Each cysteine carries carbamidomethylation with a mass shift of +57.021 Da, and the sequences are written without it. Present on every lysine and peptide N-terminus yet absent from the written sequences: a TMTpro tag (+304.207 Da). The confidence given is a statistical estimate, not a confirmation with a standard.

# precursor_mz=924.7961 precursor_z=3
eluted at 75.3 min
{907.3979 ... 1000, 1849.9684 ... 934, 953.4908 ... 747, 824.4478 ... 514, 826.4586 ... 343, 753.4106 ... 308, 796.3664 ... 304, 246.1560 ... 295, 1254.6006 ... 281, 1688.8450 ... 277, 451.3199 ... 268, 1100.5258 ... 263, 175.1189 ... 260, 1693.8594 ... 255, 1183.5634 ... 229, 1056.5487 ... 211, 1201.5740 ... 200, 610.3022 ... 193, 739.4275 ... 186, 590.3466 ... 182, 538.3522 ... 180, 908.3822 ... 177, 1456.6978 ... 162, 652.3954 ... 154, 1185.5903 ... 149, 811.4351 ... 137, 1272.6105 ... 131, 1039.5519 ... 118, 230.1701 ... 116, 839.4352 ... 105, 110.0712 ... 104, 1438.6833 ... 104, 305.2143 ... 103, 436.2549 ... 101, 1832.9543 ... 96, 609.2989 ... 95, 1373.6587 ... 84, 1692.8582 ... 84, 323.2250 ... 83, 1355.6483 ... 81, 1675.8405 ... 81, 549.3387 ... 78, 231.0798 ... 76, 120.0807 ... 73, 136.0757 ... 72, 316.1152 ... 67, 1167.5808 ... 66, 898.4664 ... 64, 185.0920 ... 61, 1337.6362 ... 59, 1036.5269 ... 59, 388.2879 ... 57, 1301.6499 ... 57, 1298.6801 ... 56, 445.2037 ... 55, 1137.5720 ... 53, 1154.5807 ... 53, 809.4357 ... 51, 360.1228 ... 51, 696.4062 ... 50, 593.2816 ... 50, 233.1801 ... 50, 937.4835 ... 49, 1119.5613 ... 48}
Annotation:
136.0757,imm Y
305.2143,cleaved tag
451.3199,y1
538.3522,y2
590.3466,b3
652.3954,y3
739.4275,y4
753.4106,b4
809.4357,y5-NH3
824.4478,b5
826.4586,y5
937.4835,y6-H2O
953.4908,b6
1036.5269,b7-CH4SO
1056.5487,y7
1100.5258,b7
1137.5720,b8-CH4SO
1167.5808,y8-H2O
1183.5634,b8-H2O
1185.5903,y8
1201.5740,b8
1254.6006,b9-H2O
1272.6105,b9
1298.6801,y9
1355.6483,b10-H2O
1373.6587,b10
1456.6978,b11-H2O
Top candidate: GLDYAEM[Oxidation]TATTLETESSNSK
Confidence: 99%
PTMs: oxidation on M7 | Monoisotopic mass: 2771.3668 Da | Error: -0.1 ppm | Matched intensity: 47% | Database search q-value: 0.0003 | Protein: Neurobeachin (Nbea, A0A8I6AP41) | Residues the ladder does not order: G1-D3, T14-E15

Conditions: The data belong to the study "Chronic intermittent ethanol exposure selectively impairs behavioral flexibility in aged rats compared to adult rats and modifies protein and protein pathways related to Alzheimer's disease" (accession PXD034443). Source organism: Rattus norvegicus. The sample: material: hippocampus; time: young adult (8 weeks old at start); tmt mix: ethanol gavage and water gavage rats; fraction: 15. The sample was digested using trypsin. The peptides were measured on Q Exactive HF.